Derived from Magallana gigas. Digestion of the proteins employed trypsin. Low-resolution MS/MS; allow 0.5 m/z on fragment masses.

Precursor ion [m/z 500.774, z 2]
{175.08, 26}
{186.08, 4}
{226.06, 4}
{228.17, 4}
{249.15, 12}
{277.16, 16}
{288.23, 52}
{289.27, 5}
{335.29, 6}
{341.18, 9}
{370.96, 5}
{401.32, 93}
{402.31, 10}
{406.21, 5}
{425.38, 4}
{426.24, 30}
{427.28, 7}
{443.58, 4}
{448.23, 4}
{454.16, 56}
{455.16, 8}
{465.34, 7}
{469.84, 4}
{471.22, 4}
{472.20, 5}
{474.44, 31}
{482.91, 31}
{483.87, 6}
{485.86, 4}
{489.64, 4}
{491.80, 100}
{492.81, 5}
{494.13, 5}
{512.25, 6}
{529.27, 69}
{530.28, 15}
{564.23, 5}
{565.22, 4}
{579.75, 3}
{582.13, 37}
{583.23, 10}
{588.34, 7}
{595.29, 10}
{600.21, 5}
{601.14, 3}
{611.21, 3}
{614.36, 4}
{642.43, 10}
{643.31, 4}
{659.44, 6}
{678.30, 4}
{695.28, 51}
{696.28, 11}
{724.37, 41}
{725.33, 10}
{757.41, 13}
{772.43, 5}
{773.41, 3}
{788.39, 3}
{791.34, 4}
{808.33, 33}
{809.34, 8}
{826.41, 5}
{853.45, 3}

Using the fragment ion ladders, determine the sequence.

Neutral mass 999.533 Da (precursor m/z 500.774, 2+).

y ladder as read from the C-terminus, with water plus a proton (19.018) as the base:
y1 175.08: +156.06 = R
y2 288.23: +113.15 = L/I
y3 401.32: +113.09 = L/I
y4 529.27: +127.95 = K/Q
y5 642.43: +113.16 = L/I
y6 757.41: +114.98 = D
Mass difference, last y ion to MH+: 243.13 = possibly D + K/Q, or E + N, or G + W, or R + S (order not shown)

b ions: N-terminus first, starting mass one proton (1.007):
b ion 472.20: +471.19 = an open gap
b ion 600.21: +128.01 = K/Q
b ion 826.41: +226.20 = possibly E + P, or L/I + L/I (order not shown)
The last b ion falls 156.12 short of MH+ minus water, which corresponds to R

Sequence with mass gaps: [243.13]DL(K/Q)LLR. Leu and Ile weigh the same, so both are written L.

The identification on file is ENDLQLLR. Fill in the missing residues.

EN accounts for the 243.13 gap (calc. 243.086).
The whole peptide comes to 999.535 Da, against 999.533 measured.

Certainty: confident, 99%
Ions assigned:
y1: 175.08
b2-H2O: 226.06
y2: 288.23
b3-H2O: 341.18
y3: 401.32
y3+i: 402.31
b4-H2O: 454.16
b4: 472.20
precursor-H2O^2: 491.80
y4: 529.27
y4+i: 530.28
b5: 600.21
y5: 642.43
y5+i: 643.31
b6-H2O: 695.28
y6: 757.41
b7: 826.41
y7-H2O: 853.45